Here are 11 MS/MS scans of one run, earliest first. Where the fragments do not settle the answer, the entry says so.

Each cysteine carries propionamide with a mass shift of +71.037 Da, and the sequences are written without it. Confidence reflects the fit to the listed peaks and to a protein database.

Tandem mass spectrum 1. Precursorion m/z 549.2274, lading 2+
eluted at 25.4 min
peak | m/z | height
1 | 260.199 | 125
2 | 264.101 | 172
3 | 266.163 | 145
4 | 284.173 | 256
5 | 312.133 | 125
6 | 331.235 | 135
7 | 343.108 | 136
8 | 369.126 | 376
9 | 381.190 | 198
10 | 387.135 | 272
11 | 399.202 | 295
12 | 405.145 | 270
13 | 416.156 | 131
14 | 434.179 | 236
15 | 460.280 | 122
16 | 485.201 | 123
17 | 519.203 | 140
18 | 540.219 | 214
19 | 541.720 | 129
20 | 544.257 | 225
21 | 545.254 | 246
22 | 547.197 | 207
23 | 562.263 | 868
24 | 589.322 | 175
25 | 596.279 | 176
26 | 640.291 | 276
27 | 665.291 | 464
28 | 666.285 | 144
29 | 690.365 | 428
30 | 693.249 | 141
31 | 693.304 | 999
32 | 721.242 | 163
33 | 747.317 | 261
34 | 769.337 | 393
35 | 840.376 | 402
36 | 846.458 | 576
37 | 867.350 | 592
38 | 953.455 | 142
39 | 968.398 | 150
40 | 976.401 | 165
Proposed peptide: ETCMYDHK
P(correct): 0.99
Calculated mass: 1096.4318 Da
Precursor mass error: +7.7 ppm
From protein: Cytoplasmic dynein 1 heavy chain 1 (DYNC1H1, Q14204)
Residues: 865-872
Peak labels:
| m/z | ion |
|---|---|
| 266.16 | y2-H2O |
| 284.17 | y2 |
| 381.19 | y3-H2O |
| 387.14 | b3-H2O |
| 399.20 | y3 |
| 405.15 | b3 |
| 416.16 | internal YDH |
| 434.18 | y6++ |
| 540.22 | precursor-H2O++ |
| 544.26 | y4-H2O |
| 547.20 | internal MYDH |
| 562.26 | y4 |
| 693.30 | y5 |
| 867.35 | y6 |
| 968.40 | y7 |

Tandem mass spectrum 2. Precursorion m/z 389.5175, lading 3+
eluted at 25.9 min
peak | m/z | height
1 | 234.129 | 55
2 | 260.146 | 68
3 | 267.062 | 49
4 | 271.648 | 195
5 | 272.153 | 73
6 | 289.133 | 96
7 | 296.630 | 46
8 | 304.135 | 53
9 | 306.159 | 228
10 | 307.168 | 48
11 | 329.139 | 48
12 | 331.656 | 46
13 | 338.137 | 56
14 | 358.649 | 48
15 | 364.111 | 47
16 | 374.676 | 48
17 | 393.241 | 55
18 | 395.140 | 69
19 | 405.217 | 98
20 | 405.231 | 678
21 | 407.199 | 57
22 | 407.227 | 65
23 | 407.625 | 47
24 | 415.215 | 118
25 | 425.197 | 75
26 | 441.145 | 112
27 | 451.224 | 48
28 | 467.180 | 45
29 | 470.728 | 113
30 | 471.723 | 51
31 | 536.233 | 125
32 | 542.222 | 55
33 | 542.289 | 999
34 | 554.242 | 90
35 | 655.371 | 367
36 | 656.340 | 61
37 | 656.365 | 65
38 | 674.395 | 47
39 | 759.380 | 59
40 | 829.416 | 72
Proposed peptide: EPE[Dehydrated]CIHVMR
P(correct): 0.75
Alternative assignments: E[Dehydrated]PECIHVMR 0.15
These differ only in where the modification sits.
From protein: Heat shock 70 kDa protein 12A (HSPA12A, O43301)
Residues: 77-85
Peak labels (top candidate):
| m/z | ion |
|---|---|
| 271.65 | y4++ |
| 289.13 | y2-NH3 |
| 306.16 | y2 |
| 338.14 | b3 |
| 405.23 | y3 |
| 415.22 | y6++ |
| 425.20 | internal CIH |
| 470.73 | y7++ |
| 536.23 | internal E[Dehydrated]CIH |
| 542.29 | y4 |
| 655.37 | y5 |
| 829.42 | y6 |

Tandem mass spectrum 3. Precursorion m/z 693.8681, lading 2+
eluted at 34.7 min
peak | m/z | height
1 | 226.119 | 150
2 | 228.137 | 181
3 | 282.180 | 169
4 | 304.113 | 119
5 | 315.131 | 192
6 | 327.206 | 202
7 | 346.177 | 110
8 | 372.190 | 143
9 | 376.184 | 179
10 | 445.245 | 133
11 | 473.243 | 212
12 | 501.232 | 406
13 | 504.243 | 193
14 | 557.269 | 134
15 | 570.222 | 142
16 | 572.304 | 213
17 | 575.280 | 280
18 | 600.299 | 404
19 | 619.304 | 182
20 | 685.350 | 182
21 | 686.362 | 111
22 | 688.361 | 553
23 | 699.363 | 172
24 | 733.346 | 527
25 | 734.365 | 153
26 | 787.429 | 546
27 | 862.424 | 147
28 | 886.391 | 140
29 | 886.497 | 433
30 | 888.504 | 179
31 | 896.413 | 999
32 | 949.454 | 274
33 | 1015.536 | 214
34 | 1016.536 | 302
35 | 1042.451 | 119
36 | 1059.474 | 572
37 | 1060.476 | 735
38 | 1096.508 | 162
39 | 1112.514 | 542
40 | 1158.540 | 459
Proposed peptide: AGDKEVVIAQNDK
P(correct): 0.99
Calculated mass: 1385.7151 Da
Precursor mass error: +4.7 ppm
From protein: Protein transport protein Sec31A (SEC31A, O94979)
Residues: 108-120
Peak labels:
| m/z | ion |
|---|---|
| 372.19 | b4 |
| 376.18 | y3 |
| 501.23 | b5 |
| 504.24 | y4 |
| 557.27 | y5-H2O |
| 572.30 | a6 |
| 575.28 | y5 |
| 600.30 | b6 |
| 685.35 | precursor-NH3++ |
| 688.36 | y6 |
| 699.36 | b7 |
| 787.43 | y7 |
| 886.50 | y8 |
| 1015.54 | y9 |

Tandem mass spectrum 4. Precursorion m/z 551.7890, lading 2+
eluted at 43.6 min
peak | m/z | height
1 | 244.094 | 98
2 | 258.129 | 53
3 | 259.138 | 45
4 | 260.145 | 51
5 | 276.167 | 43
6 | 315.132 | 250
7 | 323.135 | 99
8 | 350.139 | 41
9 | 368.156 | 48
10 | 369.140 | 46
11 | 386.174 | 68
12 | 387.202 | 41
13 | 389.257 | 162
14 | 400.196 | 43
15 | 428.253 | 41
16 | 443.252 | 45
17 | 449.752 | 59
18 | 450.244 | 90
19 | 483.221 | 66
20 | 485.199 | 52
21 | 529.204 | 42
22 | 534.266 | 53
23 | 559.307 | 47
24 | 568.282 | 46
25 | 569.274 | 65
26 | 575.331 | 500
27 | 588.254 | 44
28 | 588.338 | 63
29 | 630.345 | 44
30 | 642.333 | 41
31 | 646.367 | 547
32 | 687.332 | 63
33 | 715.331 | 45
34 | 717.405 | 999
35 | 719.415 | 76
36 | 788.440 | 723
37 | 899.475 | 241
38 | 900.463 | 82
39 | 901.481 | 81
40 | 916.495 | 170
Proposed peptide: ADQAAAWLTR
P(correct): 0.99
Calculated mass: 1101.5567 Da
Precursor mass error: +6.1 ppm
From protein: Complement C4-B (C4B, P0C0L5)
Residues: 1282-1291
Peak labels:
| m/z | ion |
|---|---|
| 244.09 | internal DQ |
| 259.14 | y2-NH3 |
| 276.17 | y2 |
| 315.13 | b3 |
| 368.16 | b4-H2O |
| 369.14 | b4-NH3 |
| 386.17 | b4 |
| 389.26 | y3 |
| 400.20 | internal AAAW |
| 449.75 | y8-H2O++ |
| 450.24 | y8-NH3++ |
| 575.33 | y4 |
| 646.37 | y5 |
| 717.41 | y6 |
| 788.44 | y7 |
| 899.48 | y8-NH3 |
| 916.50 | y8 |

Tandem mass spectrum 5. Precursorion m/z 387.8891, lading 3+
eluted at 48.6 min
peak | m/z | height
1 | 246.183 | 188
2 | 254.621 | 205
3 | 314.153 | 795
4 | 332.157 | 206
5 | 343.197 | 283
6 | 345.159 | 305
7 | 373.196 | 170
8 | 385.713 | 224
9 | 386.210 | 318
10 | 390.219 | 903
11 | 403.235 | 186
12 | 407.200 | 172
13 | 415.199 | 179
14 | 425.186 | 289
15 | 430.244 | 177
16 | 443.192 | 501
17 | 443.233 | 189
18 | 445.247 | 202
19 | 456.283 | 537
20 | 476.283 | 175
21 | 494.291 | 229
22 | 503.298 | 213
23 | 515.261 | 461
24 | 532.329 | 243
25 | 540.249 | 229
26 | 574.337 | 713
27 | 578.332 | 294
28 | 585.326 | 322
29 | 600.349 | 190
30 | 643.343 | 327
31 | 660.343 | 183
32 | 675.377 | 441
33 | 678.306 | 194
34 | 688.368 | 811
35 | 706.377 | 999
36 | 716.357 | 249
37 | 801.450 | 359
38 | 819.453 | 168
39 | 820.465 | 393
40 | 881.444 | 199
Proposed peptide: KDVLET[Dehydrated]FTVK
P(correct): 0.55
Alternative assignments: KDVLETFT[Dehydrated]VK 0.30
These differ only in where the modification sits.
From protein: CD9 antigen (CD9, P21926)
Residues: 170-179
Peak labels (top candidate):
| m/z | ion |
|---|---|
| 246.18 | y2 |
| 343.20 | b3 |
| 456.28 | b4 |
| 476.28 | y4-H2O |
| 494.29 | y4 |
| 585.33 | b5 |
| 688.37 | y6-H2O |
| 706.38 | y6 |
| 801.45 | y7-H2O |
| 819.45 | y7 |

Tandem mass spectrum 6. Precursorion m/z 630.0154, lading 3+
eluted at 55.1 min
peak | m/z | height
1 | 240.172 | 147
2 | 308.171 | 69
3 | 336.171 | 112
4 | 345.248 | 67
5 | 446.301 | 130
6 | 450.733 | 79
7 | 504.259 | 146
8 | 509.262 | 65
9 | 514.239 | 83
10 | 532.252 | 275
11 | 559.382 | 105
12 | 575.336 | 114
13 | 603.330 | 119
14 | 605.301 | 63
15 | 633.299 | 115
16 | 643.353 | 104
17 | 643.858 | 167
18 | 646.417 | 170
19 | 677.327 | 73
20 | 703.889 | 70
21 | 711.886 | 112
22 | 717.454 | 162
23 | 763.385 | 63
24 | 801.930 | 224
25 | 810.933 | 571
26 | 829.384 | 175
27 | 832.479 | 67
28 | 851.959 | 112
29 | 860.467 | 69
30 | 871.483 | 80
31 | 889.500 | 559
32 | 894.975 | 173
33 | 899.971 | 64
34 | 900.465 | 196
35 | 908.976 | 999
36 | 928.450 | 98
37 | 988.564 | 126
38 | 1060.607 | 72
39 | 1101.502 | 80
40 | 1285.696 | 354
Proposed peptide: VS[Dehydrated]VPTHPEAVGDASLTVVK
P(correct): 0.85
Alternative assignments: VSVPT[Dehydrated]HPEAVGDASLTVVK 0.05
These differ only in where the modification sits.
Calculated mass: 1887.0102 Da
Precursor mass error: +7.5 ppm
From protein: Versican core protein (VCAN, P13611)
Residues: 101-119
Peak labels (top candidate):
| m/z | ion |
|---|---|
| 240.17 | a3 |
| 345.25 | y3 |
| 446.30 | y4 |
| 450.73 | b9++ |
| 559.38 | y5 |
| 603.33 | b6 |
| 633.30 | internal PTHPEA |
| 643.35 | y13++ |
| 646.42 | y6 |
| 711.89 | y14++ |
| 717.45 | y7 |
| 763.39 | b16-H2O++ |
| 801.93 | y16-H2O++ |
| 810.93 | y16++ |
| 832.48 | y8 |
| 851.96 | y17-NH3++ |
| 860.47 | y17++ |
| 871.48 | y9-H2O |
| 889.50 | y9 |
| 894.98 | y18++ |
| 900.47 | b9 |
| 988.56 | y10 |
| 1285.70 | y13 |

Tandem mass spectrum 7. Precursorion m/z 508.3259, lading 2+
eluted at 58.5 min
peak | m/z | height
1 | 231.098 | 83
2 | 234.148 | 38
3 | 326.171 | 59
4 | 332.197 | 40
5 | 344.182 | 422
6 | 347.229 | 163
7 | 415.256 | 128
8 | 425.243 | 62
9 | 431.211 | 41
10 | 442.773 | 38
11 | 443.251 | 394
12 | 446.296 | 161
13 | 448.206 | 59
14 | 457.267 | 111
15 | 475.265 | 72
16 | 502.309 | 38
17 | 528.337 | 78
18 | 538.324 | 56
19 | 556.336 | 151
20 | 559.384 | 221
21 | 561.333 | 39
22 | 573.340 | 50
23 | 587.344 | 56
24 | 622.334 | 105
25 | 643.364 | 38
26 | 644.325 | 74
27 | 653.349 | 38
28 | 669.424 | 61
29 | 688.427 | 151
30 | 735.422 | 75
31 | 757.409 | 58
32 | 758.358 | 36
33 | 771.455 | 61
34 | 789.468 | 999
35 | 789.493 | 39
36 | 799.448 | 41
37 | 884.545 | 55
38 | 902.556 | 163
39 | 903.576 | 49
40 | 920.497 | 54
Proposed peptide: LITELVISK
P(correct): 0.99
Calculated mass: 1014.6325 Da
Precursor mass error: +4.7 ppm
From protein: Synapsin-2 (SYN2, Q92777)
Residues: 405-413
Peak labels:
| m/z | ion |
|---|---|
| 231.10 | internal TE |
| 234.15 | y2 |
| 326.17 | internal ITE-H2O |
| 344.18 | internal ITE |
| 347.23 | y3 |
| 442.77 | y8-H2O++ |
| 443.25 | internal TELV |
| 446.30 | y4 |
| 457.27 | b4 |
| 559.38 | y5 |
| 669.42 | b6 |
| 688.43 | y6 |
| 771.46 | y7-H2O |
| 789.47 | y7 |
| 884.55 | y8-H2O |
| 902.56 | y8 |

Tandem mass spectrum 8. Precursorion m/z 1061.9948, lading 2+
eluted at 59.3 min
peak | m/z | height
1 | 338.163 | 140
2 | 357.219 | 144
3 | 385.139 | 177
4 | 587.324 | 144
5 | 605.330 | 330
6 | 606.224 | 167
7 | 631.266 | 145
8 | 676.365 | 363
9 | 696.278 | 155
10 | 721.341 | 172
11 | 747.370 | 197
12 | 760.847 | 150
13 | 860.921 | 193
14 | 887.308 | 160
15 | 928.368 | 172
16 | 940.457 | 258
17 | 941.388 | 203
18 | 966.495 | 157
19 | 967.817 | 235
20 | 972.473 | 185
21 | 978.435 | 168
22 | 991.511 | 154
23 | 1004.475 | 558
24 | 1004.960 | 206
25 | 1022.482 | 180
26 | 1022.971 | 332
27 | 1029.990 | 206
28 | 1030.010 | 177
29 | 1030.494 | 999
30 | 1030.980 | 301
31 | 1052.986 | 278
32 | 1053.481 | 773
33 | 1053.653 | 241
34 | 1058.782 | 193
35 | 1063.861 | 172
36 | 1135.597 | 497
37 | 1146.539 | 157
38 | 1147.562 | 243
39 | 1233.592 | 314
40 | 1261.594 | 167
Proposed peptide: DETGNLM[Oxidation]ISEGHFASETIR
P(correct): 0.75
Peak labels:
| m/z | ion |
|---|---|
| 385.14 | b4-H2O |
| 587.32 | y5-H2O |
| 605.33 | y5 |
| 676.37 | y6 |
| 747.37 | y13++ |
| 860.92 | y15++ |
| 1004.48 | y18++ |
| 1029.99 | precursor-CH4SO++ |
| 1052.99 | precursor-H2O++ |
| 1053.48 | precursor-NH3++ |
| 1146.54 | y10 |
| 1233.59 | y11 |

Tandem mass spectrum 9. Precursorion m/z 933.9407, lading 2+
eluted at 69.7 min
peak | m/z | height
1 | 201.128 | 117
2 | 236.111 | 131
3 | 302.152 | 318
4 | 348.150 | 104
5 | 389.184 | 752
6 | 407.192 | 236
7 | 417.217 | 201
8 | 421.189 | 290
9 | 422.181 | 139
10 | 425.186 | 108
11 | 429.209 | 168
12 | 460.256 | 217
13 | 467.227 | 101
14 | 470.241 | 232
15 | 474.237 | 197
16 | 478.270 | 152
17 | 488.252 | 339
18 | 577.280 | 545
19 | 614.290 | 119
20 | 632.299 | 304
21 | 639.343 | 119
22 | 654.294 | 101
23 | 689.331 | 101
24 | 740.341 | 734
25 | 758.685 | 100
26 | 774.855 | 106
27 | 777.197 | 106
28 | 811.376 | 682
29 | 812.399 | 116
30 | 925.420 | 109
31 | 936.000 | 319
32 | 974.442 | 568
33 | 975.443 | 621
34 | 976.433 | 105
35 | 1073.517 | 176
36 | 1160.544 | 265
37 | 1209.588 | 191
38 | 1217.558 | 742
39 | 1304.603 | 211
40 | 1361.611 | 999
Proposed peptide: ATFSVGSGSVYAYGVMDR
P(correct): 0.99
Calculated mass: 1865.8618 Da
Precursor mass error: +2.7 ppm
From protein: Proteasome subunit beta type-5 (PSMB5, P28074)
Residues: 183-200
Peak labels:
| m/z | ion |
|---|---|
| 302.15 | b3-H2O |
| 389.18 | b4-H2O |
| 407.19 | b4 |
| 421.19 | y3 |
| 488.25 | b5-H2O |
| 577.28 | y5 |
| 632.30 | b7-H2O |
| 689.33 | b8-H2O |
| 740.34 | y6 |
| 811.38 | y7 |
| 925.42 | precursor-NH3++ |
| 974.44 | y8 |
| 975.44 | y8 13C |
| 1073.52 | y9 |
| 1160.54 | y10 |
| 1217.56 | y11 |
| 1304.60 | y12 |
| 1361.61 | y13 |

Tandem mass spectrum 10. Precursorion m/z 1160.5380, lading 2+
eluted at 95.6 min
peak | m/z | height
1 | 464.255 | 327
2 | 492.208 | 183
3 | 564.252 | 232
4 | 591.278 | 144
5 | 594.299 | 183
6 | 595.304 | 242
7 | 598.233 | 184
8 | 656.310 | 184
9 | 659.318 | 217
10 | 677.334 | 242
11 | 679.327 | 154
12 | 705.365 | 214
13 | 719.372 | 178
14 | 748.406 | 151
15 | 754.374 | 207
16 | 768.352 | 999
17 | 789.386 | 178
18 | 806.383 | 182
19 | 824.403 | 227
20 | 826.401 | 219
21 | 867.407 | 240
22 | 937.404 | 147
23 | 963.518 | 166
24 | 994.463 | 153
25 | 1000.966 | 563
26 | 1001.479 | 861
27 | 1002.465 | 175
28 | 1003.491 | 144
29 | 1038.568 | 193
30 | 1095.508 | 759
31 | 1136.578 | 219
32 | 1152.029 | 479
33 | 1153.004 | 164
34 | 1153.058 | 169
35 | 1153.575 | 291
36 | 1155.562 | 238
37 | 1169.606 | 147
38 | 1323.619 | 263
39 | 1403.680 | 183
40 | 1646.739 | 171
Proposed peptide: STMPFLFCNINNVCNFASR
P(correct): 0.90
Calculated mass: 2319.0599 Da
Precursor mass error: +0.7 ppm
From protein: Collagen alpha-1(IV) chain (COL4A1, P02462)
Residues: 1498-1516
Peak labels:
| m/z | ion |
|---|---|
| 564.25 | b5 |
| 594.30 | y5 |
| 659.32 | b6-H2O |
| 677.33 | b6 |
| 679.33 | internal PFLFC |
| 768.35 | y6 |
| 806.38 | b7-H2O |
| 824.40 | b7 |
| 867.41 | y7 |
| 1000.97 | y16++ |
| 1095.51 | y9 |
| 1152.03 | precursor-NH3++ |

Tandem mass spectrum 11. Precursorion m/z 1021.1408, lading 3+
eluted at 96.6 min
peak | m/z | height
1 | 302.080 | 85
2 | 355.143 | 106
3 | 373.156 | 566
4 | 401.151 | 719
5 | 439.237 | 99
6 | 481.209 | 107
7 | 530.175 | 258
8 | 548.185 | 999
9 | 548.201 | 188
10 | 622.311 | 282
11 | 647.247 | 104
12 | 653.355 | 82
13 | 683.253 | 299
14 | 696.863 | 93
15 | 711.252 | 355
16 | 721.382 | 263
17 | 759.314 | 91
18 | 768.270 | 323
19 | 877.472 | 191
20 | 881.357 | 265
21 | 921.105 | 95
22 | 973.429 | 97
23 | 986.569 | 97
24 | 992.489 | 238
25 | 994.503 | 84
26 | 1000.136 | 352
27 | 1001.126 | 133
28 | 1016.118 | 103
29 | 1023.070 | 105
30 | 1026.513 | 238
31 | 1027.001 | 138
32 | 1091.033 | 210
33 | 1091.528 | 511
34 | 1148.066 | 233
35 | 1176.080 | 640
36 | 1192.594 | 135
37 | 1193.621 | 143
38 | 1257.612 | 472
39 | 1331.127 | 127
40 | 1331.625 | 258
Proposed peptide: [Formyl]-CDVMYGIEDTQDTVSLTVDGVVFHYR
P(correct): 0.35
Peak labels:
| m/z | ion |
|---|---|
| 439.24 | y7++ |
| 530.18 | b4-H2O |
| 548.19 | b4 |
| 622.31 | y4 |
| 653.36 | y11++ |
| 683.25 | a5 |
| 696.86 | y12++ |
| 711.25 | b5 |
| 721.38 | y5 |
| 768.27 | b6 |
| 877.47 | y7 |
| 881.36 | b7 |
| 992.49 | y8 |
| 1026.51 | y18++ |
| 1091.03 | y19++ |
| 1091.53 | y19++ 13C |
| 1176.08 | y21++ |
| 1192.59 | y10 |
| 1257.61 | y22++ |

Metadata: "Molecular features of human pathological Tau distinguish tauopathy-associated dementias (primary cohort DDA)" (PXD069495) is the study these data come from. Source species: Homo sapiens. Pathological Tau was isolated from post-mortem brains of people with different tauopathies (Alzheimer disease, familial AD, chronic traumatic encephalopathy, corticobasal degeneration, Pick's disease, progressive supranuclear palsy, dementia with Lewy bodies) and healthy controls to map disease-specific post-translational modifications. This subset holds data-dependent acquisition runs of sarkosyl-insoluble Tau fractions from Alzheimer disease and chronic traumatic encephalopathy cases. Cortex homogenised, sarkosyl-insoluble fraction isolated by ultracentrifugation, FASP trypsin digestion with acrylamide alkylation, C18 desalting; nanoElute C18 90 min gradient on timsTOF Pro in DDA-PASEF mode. Recorded for this sample: material: cerebral cortex; clinical group: Alzheimer disease; extract: sarkosyl-insoluble fraction. Digestion protease: trypsin. Instrument | timsTOF Pro.